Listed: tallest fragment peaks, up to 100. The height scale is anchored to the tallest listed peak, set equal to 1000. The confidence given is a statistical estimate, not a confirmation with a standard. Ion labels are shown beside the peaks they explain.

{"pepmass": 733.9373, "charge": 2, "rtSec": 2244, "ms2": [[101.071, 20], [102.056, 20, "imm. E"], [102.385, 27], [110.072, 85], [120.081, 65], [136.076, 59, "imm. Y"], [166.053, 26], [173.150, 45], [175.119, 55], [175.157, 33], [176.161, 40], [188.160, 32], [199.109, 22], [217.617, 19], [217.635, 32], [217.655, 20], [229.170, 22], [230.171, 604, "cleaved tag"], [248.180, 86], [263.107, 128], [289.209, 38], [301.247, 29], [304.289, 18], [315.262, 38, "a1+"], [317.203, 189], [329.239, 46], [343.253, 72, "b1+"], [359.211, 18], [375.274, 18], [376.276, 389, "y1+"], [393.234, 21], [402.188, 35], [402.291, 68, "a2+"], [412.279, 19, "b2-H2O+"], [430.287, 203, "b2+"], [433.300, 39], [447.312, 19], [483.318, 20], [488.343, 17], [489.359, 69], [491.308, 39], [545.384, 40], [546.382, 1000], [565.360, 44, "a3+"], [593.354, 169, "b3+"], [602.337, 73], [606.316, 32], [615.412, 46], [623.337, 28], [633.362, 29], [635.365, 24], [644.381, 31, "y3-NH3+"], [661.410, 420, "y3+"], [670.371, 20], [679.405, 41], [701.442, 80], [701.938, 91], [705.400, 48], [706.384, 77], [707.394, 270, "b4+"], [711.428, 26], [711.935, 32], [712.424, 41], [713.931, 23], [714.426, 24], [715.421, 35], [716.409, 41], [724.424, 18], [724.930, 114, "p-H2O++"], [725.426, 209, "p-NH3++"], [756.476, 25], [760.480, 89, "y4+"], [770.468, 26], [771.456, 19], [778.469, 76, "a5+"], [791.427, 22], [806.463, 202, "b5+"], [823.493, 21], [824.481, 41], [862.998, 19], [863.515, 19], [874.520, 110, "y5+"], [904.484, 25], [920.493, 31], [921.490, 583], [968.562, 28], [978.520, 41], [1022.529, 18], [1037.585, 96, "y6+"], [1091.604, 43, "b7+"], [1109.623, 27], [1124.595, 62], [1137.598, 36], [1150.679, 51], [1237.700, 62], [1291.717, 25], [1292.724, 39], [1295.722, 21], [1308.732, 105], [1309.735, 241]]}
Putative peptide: [TMT6plex]-LSYNVREK[TMT6plex] (confidence 90%)
Mods: a TMT 6/10/11-plex tag on the N-terminus and a TMT 6/10/11-plex tag on K8 | Precursor error: -4.0 ppm | Intensity explained: 41% | Cleavages seen: 6 of 7 | From protein: Serine/arginine-rich splicing factor 6 (Srsf6, G3V6S8) | Neutral mass: 1465.860 Da | Order not fixed by the main ion series: R6-E7

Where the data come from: Sample from Rattus norvegicus. The study asks how gonadotropin-releasing hormone (GnRH) stimulation changes protein abundance and protein phosphorylation in the rat adenohypophysis, in relation to FSH synthesis and secretion. Male rats received a GnRH analog (gonadorelin) or served as negative controls, three pooled replicates per group. Samples were TMT-labelled, combined, fractionated by high-pH HPLC and analysed for the proteome and an IMAC-enriched phosphoproteome. Recorded for this sample: material: adenohypophysis; multiplexed conditions: negative control and GnRH (gonadorelin) treated. enzyme=trypsin. Instrument: Q Exactive HF, HCD.